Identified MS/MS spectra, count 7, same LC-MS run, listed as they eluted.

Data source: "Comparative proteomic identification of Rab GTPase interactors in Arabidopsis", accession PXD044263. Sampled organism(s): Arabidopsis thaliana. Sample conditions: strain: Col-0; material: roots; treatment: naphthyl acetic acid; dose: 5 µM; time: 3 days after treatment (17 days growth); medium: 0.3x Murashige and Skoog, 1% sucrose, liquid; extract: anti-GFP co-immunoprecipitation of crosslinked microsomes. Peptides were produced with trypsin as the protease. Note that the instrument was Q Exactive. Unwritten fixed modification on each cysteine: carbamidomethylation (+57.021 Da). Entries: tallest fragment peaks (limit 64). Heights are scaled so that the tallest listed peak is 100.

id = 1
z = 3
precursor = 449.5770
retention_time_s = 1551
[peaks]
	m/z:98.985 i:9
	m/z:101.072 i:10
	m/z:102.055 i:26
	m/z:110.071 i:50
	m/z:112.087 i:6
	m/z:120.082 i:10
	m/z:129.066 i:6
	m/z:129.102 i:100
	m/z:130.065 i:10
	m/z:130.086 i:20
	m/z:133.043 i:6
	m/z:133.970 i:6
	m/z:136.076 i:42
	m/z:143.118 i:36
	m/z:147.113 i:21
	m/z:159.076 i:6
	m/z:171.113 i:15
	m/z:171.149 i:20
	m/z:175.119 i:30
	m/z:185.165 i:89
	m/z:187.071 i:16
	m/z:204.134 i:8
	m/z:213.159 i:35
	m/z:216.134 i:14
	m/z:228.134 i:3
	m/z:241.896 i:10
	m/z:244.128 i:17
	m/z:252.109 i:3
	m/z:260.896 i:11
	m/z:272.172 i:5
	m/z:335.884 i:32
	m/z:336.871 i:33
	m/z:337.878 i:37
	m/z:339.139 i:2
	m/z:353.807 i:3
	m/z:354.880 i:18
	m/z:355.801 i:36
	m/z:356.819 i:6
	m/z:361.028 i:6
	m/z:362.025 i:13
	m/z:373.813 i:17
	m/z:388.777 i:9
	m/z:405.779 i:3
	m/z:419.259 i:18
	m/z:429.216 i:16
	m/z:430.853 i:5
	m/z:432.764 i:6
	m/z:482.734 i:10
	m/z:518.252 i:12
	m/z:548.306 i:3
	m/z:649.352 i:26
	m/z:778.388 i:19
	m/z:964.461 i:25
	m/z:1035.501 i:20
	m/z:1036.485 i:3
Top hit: IVVAGEETESKGK [almost certain, 99%]
Mods: none | Protein's organism: Arabidopsis thaliana | Observed mass: 1345.709 Da
Fragment assignments: 102.06 imm. E; 129.10 y1-H2O; 130.09 y1-NH3; 147.11 y1; 185.17 a2; 204.13 y2; 213.16 b2; 228.13 VAG internal; 419.26 y4; 482.73 y9++; 518.25 y10++; 548.31 y5; 649.35 y6; 778.39 y7; 964.46 y9; 1035.50 y10

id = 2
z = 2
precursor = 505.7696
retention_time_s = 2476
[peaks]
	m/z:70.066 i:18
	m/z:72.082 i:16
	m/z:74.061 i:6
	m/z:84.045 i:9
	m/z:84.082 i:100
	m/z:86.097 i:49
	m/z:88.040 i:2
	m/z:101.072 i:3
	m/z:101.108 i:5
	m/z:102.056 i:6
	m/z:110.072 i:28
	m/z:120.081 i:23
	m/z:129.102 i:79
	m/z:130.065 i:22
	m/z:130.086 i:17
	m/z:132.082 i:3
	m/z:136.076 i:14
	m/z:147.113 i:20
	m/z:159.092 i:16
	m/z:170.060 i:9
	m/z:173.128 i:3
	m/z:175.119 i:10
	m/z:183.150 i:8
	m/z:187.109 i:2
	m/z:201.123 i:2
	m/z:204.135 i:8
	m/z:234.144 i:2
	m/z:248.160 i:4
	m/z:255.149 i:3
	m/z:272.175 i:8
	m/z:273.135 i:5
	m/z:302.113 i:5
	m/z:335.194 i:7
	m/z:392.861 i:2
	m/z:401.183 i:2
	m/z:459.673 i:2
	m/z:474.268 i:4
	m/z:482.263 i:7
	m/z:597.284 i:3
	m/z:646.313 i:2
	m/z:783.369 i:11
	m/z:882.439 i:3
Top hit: KVWDFSTK [almost certain, 99%]
Mods: none | Observed mass: 1009.525 Da
Fragment assignments: 72.08 imm. V; 74.06 imm. T; 84.08 imm. K-NH3; 88.04 imm. D; 101.11 a1; 120.08 imm. F; 129.10 y1-H2O; 130.09 y1-NH3; 147.11 y1; 159.09 imm. W; 248.16 y2; 335.19 y3; 401.18 VWD internal; 482.26 y4; 597.28 y5; 783.37 y6; 882.44 y7

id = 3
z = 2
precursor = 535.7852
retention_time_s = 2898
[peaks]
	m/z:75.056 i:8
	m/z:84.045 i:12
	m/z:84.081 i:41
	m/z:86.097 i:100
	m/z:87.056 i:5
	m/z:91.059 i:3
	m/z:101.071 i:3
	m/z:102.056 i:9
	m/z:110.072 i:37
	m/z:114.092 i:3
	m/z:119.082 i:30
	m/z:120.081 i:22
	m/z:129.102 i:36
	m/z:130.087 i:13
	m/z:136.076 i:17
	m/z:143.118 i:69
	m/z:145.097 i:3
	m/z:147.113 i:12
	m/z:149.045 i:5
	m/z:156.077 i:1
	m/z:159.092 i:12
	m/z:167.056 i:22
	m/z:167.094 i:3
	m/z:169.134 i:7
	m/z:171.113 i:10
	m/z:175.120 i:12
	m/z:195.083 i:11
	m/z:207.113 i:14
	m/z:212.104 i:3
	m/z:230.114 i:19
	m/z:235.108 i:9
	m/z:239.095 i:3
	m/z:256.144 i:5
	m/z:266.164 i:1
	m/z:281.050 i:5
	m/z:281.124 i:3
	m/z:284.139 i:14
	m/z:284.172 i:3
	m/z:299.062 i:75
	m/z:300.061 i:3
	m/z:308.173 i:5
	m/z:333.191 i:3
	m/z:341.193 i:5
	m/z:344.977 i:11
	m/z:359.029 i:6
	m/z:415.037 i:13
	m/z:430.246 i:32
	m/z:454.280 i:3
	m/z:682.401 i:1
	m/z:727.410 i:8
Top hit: TQNPSLPWK [almost certain, 99%]
Mods: none | Observed mass: 1069.556 Da
Fragment assignments: 84.05 imm. Q-NH3; 84.08 imm. K-NH3; 86.10 imm. L/I; 87.06 imm. N; 101.07 imm. Q; 129.10 y1-H2O; 130.09 y1-NH3; 147.11 y1; 159.09 imm. W; 212.10 b2-H2O; 230.11 b2; 333.19 y2; 430.25 y3; 727.41 y6

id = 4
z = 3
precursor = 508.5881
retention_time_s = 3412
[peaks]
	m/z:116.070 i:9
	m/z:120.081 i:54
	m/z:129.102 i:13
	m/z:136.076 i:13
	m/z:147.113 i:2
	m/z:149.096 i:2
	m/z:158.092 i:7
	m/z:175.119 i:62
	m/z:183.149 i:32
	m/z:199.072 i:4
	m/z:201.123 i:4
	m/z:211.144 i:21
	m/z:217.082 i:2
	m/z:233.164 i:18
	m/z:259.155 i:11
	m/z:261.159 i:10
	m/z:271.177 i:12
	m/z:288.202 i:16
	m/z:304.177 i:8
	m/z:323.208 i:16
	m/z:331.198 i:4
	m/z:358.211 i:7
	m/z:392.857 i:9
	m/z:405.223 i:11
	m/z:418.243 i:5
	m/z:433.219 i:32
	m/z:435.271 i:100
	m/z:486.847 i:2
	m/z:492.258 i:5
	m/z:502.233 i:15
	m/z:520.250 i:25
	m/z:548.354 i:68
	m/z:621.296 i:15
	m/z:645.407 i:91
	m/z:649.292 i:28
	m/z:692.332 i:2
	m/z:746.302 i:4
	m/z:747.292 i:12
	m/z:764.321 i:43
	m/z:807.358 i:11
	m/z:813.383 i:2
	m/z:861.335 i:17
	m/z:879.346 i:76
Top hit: RFESEDDPLFLR [almost certain, 99%]
Mods: none | Observed mass: 1522.742 Da
Fragment assignments: 120.08 imm. F; 158.09 y1-NH3; 175.12 y1; 183.15 PL-CO internal; 199.07 ES-H2O internal; 211.14 PL internal; 217.08 ES internal; 233.16 LF-CO internal; 261.16 LF internal; 271.18 y2-NH3; 288.20 y2; 304.18 b2; 323.21 y5++; 358.21 PLF internal; 405.22 a3; 418.24 y3-NH3; 433.22 b3; 435.27 y3; 492.26 a4; 520.25 b4; 548.35 y4; 621.30 a5; 645.41 y5; 649.29 b5; 746.30 b6-H2O; 747.29 b6-NH3; 764.32 b6; 861.34 b7-H2O; 879.35 b7

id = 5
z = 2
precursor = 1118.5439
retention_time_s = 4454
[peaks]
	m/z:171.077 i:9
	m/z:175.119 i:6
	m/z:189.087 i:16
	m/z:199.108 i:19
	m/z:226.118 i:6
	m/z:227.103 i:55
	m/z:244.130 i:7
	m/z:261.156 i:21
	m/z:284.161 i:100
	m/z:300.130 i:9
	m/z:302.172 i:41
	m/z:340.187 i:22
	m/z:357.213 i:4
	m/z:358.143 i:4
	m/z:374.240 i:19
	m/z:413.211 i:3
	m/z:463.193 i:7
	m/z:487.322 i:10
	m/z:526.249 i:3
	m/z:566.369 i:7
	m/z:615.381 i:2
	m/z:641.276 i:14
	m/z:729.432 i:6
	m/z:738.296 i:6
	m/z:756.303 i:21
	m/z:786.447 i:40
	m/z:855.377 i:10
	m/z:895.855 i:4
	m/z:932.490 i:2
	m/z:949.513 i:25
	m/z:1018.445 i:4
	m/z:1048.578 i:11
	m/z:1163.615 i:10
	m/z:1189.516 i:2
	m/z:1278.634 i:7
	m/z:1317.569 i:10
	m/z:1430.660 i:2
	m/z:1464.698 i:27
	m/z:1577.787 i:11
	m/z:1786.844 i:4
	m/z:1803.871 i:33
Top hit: TSLMPELGEDDVYGNQILNK [almost certain, 99%]
Mods: none | Observed mass: 2235.073 Da
Fragment assignments: 171.08 b2-H2O; 189.09 b2; 199.11 PE-CO internal; 227.10 PE internal; 244.13 y2-NH3; 261.16 y2; 284.16 b3-H2O; 300.13 GNQ internal; 302.17 b3; 340.19 PEL internal; 357.21 y3-NH3; 358.14 MPE internal; 374.24 y3; 463.19 YGNQ internal; 487.32 y4; 526.25 PELGE internal; 615.38 y5; 641.28 PELGED internal; 729.43 y6; 786.45 y7; 932.49 y8-NH3; 949.51 y8; 1048.58 y9; 1163.62 y10; 1278.63 y11; 1464.70 y13; 1577.79 y14; 1786.84 y16-NH3; 1803.87 y16

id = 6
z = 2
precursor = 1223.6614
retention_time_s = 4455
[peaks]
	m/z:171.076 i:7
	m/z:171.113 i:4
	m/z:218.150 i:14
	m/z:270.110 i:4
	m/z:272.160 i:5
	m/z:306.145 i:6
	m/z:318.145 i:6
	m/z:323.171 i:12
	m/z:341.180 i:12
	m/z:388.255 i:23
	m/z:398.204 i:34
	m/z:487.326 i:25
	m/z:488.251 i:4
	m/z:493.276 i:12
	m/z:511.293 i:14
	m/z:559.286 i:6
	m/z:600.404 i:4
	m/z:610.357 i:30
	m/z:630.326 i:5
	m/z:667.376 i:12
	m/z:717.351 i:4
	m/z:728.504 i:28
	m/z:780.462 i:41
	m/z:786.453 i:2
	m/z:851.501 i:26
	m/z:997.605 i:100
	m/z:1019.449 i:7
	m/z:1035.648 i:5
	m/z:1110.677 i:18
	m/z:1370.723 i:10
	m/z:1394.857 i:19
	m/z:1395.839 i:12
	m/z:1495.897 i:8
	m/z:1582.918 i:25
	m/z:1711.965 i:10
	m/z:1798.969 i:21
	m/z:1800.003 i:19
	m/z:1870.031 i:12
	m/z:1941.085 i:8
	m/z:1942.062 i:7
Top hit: GLTSFAASESTGLNLPGDKIVGLAK [almost certain, 99%]
Mods: none | Observed mass: 2445.308 Da
Fragment assignments: 171.11 b2; 218.15 y2; 270.11 PGD internal; 272.16 b3; 306.15 SFA internal; 341.18 b4-H2O; 388.26 y4; 398.20 PGDK internal; 487.33 y5; 488.25 b5-H2O; 559.29 b6-H2O; 600.40 y6; 610.36 PGDKIV internal; 630.33 b7-H2O; 717.35 b8-H2O; 728.50 y7; 997.61 y10; 1110.68 y11; 1394.86 y14; 1495.90 y15; 1582.92 y16; 1711.97 y17; 1798.97 y18; 1870.03 y19; 1941.09 y20

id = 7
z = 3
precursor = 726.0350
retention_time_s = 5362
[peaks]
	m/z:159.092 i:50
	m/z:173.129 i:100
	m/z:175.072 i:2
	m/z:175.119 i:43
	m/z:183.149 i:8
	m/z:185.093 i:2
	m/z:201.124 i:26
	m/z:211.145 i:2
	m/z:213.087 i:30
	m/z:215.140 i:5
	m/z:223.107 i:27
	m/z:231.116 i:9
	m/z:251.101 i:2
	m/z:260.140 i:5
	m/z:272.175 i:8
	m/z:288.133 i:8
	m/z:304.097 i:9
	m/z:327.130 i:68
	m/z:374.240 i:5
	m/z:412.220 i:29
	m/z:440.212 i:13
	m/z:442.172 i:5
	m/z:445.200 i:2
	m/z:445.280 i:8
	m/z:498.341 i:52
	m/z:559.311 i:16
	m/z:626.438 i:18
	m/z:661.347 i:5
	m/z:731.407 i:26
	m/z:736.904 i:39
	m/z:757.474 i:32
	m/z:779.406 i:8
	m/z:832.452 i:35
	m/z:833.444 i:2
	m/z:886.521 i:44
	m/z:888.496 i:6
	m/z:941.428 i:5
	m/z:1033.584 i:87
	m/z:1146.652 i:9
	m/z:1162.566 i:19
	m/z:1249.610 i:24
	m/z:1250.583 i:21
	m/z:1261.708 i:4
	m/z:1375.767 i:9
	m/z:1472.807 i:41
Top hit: MGDTWIPDNIFEMKPLLR [almost certain, 99%]
Mods: none | Observed mass: 2175.083 Da
Fragment assignments: 159.09 imm. W; 175.12 y1; 183.15 IP-CO internal; 185.09 PD-CO internal; 211.15 IP internal; 213.09 PD internal; 260.14 TW-CO internal; 288.13 TW internal; 304.10 b3; 327.13 PDN internal; 440.21 IPDN internal; 498.34 y4; 626.44 y5; 736.90 y12++; 757.47 y6; 886.52 y7; 1033.58 y8; 1375.77 y11; 1472.81 y12
Probably mixed in: SISSDQTTANANIK [z=2] - 201.12 b2; 374.24 y3; 445.28 y4; 731.41 y7; 832.45 y8; 1162.57 y11; 1249.61 y12